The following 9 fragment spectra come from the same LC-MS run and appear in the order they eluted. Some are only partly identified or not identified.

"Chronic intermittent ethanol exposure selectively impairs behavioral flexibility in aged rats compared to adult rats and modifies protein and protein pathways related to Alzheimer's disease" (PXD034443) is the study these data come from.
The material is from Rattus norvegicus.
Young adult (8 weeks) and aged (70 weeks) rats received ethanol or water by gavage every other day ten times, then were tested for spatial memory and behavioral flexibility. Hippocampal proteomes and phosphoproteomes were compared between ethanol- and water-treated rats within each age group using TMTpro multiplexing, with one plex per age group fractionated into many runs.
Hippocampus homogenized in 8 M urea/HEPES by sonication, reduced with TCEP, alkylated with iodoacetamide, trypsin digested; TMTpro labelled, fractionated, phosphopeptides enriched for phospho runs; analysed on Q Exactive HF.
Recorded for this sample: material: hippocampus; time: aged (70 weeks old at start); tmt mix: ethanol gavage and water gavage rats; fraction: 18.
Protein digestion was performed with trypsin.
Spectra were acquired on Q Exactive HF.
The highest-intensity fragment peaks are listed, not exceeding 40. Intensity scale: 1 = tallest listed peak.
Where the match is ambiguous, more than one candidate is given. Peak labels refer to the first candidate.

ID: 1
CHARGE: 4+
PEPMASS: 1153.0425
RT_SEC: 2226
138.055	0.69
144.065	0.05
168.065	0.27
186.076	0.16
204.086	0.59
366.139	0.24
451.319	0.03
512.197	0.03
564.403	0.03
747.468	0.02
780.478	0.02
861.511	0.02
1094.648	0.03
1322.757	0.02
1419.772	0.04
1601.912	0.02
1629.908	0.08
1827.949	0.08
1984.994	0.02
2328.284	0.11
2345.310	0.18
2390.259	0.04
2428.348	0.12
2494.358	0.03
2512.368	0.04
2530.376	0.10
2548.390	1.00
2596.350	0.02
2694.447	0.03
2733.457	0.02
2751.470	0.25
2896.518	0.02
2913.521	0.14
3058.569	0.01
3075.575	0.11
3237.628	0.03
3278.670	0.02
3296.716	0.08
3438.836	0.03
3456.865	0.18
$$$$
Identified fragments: 451.32: y1 | 564.40: y2 | 780.48: y4 | 1094.65: b4 | 1322.76: b6 | 1419.77: b7-NH3 | 138.06: HexNAc fragment | 144.07: HexNAc fragment | 168.07: HexNAc-2H2O | 186.08: HexNAc-H2O | 204.09: HexNAc | 366.14: HexHexNAc | 512.20: HexHexNAcFuc | 2345.31: Y0 | 2548.39: Y1 | 2694.45: Y1+Fuc | 2751.47: Y2 | 2913.52: Y3 | 3075.58: Y4 | 3237.63: Y5
Best hit: [+304.2071]-NQK[+304.2071]DEVNETDLK[+304.2071], glycosylated (about 2264 Da of glycan, composition uncertain) (prob. 0.90)

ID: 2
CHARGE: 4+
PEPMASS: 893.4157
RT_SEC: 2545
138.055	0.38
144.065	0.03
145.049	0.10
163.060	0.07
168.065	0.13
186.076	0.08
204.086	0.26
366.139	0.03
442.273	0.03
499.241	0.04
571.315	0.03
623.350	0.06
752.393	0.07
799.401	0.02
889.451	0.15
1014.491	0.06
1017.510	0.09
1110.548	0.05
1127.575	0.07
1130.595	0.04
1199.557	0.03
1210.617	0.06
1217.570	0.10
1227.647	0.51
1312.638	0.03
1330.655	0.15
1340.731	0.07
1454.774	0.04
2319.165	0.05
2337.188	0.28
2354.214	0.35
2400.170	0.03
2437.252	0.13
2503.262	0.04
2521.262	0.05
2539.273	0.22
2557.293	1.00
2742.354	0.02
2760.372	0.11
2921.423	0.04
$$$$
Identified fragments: 623.35: y5 | 752.39: y6 | 889.45: y7 | 1017.51: y8 | 1130.60: y9 | 1227.65: y10 | 1340.73: y11 | 1454.77: y12 | 442.27: b1 | 571.32: b2 | 799.40: b4 | 1014.49: b6 | 1127.58: b7 | 1210.62: y10-NH3 | 499.24: b6-NH3++ | 1110.55: b7-NH3 | 138.06: HexNAc fragment | 144.07: HexNAc fragment | 168.07: HexNAc-2H2O | 186.08: HexNAc-H2O | 204.09: HexNAc | 366.14: HexHexNAc | 2354.21: Y0 | 2557.29: Y1 | 2760.37: Y2
Best hit: [+304.2071]-HEN[+1216.4229]NTNLPIQHEFSLTR (prob. 0.90)

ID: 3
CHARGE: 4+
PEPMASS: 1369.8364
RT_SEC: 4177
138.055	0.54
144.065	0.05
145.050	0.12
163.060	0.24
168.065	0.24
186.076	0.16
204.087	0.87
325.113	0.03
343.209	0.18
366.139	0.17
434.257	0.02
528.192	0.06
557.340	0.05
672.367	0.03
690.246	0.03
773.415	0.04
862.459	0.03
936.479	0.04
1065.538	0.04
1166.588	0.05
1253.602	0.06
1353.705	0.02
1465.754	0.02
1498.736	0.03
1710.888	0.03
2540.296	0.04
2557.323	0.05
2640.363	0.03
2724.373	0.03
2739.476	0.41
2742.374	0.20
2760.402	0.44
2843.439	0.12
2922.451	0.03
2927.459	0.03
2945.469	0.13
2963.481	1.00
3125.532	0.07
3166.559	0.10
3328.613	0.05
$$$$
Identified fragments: 343.21: y3 | 557.34: y5 | 672.37: y6 | 773.42: y7 | 936.48: y8 | 434.26: b1 | 862.46: b6 | 138.06: HexNAc fragment | 144.07: HexNAc fragment | 168.07: HexNAc-2H2O | 186.08: HexNAc-H2O | 204.09: HexNAc | 366.14: HexHexNAc | 528.19: Hex2HexNAc | 2557.32: Y0 | 2760.40: Y1 | 2963.48: Y2 | 3125.53: Y3
Best hit: [+304.2071]-ESGANVTGFQLVNYTDTIPAR, glycosylated (about 2919 Da of glycan, composition uncertain) (prob. 0.90)

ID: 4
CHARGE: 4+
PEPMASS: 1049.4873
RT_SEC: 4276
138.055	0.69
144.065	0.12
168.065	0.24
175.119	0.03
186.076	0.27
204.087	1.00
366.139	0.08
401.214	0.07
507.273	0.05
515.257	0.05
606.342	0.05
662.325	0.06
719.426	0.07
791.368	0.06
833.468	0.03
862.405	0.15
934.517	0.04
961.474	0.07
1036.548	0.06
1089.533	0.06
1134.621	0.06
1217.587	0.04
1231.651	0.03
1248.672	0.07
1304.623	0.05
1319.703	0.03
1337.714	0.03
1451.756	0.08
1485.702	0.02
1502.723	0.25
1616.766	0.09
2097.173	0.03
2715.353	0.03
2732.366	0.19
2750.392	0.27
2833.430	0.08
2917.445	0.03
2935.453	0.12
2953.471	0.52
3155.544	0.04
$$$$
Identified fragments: 175.12: y1 | 401.21: y3 | 515.26: y4 | 662.33: y5 | 791.37: y6 | 862.41: y7 | 961.47: y8 | 1089.53: y9 | 1217.59: y10 | 1304.62: y11 | 1502.72: y13 | 1616.77: y14 | 507.27: b2 | 606.34: b3 | 719.43: b4 | 833.47: b5 | 934.52: b6 | 1248.67: b9 | 1485.70: y13-NH3 | 1231.65: b9-NH3 | 138.06: HexNAc fragment | 144.07: HexNAc fragment | 168.07: HexNAc-2H2O | 186.08: HexNAc-H2O | 204.09: HexNAc | 366.14: HexHexNAc | 2750.39: Y0 | 2953.47: Y1
Best hit: [+304.2071]-SDVLNTSLNPTSQQVAEFNPER plus an N-glycan near 1445 Da; its composition is open (prob. 0.90)

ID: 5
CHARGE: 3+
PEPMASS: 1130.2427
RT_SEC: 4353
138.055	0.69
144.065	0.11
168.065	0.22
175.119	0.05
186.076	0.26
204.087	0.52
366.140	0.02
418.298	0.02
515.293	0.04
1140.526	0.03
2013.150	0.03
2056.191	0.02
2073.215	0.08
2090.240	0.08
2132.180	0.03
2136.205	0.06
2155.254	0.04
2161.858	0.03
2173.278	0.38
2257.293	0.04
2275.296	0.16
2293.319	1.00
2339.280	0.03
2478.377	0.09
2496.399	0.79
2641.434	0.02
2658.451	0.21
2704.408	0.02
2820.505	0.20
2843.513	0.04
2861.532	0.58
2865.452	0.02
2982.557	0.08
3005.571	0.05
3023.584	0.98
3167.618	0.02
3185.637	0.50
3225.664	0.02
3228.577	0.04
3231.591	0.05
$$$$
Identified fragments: no ion series assigned
Best hit: not identified

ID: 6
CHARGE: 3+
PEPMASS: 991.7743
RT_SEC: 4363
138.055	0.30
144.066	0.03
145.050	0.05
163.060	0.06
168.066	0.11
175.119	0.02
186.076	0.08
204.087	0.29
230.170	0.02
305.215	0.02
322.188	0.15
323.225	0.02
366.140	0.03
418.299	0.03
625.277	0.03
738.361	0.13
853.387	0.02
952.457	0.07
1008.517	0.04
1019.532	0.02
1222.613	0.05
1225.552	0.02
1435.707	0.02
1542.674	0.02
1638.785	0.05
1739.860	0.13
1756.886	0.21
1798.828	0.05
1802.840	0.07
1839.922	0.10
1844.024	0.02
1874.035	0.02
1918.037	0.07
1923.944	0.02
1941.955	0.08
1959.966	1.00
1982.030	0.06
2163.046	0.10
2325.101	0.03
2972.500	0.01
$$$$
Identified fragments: 175.12: y1 | 322.19: y2 | 625.28: y5 | 738.36: y6 | 853.39: y7 | 952.46: y8 | 1225.55: y11 | 418.30: b1 | 1019.53: b7 | 1435.71: b11 | 138.06: HexNAc fragment | 144.07: HexNAc fragment | 168.07: HexNAc-2H2O | 186.08: HexNAc-H2O | 204.09: HexNAc | 366.14: HexHexNAc | 1756.89: Y0 | 1959.97: Y1 | 2163.05: Y2 | 2325.10: Y3 | 305.22: whole tag
Best hit: [+304.2071]-LN[+1216.4229]GTDVDIGMDFR (prob. 0.90)

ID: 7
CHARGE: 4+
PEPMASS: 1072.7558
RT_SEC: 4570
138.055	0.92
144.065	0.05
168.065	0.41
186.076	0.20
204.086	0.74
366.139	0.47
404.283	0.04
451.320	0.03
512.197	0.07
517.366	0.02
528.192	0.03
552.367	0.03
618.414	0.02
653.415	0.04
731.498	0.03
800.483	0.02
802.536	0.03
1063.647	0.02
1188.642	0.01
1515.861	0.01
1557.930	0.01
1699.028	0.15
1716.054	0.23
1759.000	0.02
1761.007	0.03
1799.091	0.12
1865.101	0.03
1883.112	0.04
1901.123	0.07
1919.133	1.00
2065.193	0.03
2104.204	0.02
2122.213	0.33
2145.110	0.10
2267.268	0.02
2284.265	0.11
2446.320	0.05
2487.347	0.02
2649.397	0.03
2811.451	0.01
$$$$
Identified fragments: 451.32: y1 | 552.37: y2 | 653.42: y3 | 800.48: y4 | 404.28: b1 | 517.37: b2 | 618.41: b3 | 731.50: b4 | 802.54: b5 | 1063.65: b7 | 138.06: HexNAc fragment | 144.07: HexNAc fragment | 168.07: HexNAc-2H2O | 186.08: HexNAc-H2O | 204.09: HexNAc | 366.14: HexHexNAc | 512.20: HexHexNAcFuc | 528.19: Hex2HexNAc | 1716.05: Y0 | 1919.13: Y1 | 2065.19: Y1+Fuc | 2122.21: Y2 | 2284.27: Y3 | 2446.32: Y4
Best hit: [+304.2071]-VLTLANFTTK[+304.2071] plus an N-glycan near 2571 Da; its composition is open, taking the precursor as the M+1 isotope peak (prob. 0.90)

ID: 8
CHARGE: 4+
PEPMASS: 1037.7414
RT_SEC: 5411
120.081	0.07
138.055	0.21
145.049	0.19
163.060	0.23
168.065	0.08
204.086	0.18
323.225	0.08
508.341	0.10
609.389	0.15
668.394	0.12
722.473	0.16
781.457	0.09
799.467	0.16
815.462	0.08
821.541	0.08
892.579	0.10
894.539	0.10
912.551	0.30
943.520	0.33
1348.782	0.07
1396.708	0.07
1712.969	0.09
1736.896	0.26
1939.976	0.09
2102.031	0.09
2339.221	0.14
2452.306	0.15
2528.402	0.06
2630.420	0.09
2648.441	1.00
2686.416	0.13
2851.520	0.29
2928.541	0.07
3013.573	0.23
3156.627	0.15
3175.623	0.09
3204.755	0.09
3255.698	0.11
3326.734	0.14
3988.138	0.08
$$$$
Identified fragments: 799.47: b4 | 912.55: b5 | 1348.78: b9 | 1712.97: b12 | 781.46: b4-H2O | 894.54: b5-H2O | 138.06: HexNAc fragment | 168.07: HexNAc-2H2O | 204.09: HexNAc | 2648.44: Y1 | 2851.52: Y2 | 3013.57: Y3 | 3175.62: Y4 | 120.08: Imm-F
Best hit: [+304.2071]-FIFSLPPEIIHNPN[+1702.5813]FTVR (prob. 0.90)

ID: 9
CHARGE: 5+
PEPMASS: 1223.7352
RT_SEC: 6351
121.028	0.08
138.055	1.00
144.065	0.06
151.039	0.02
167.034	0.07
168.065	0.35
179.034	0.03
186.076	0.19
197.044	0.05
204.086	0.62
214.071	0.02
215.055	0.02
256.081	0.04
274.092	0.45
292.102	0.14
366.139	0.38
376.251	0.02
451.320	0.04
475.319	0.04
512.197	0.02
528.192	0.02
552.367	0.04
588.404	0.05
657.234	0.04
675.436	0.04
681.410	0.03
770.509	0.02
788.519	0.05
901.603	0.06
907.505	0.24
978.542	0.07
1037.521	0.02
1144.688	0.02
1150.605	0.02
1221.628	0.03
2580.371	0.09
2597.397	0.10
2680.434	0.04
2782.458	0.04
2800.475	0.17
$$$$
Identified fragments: 451.32: y1 | 552.37: y2 | 681.41: y3 | 907.51: y5 | 978.54: y6 | 1221.63: y8 | 376.25: b1 | 475.32: b2 | 588.40: b3 | 675.44: b4 | 788.52: b5 | 901.60: b6 | 1144.69: b8 | 770.51: b5-H2O | 138.06: HexNAc fragment | 144.07: HexNAc fragment | 168.07: HexNAc-2H2O | 186.08: HexNAc-H2O | 204.09: HexNAc | 274.09: NeuAc-H2O | 292.10: NeuAc | 366.14: HexHexNAc | 528.19: Hex2HexNAc | 657.23: HexHexNAcNeuAc | 2597.40: Y0 | 2800.48: Y1
Best hit: [+304.2071]-AVISLLNETMNEAPEETK[+304.2071] carrying about 3517 Da of N-glycan of unsettled composition (prob. 0.90)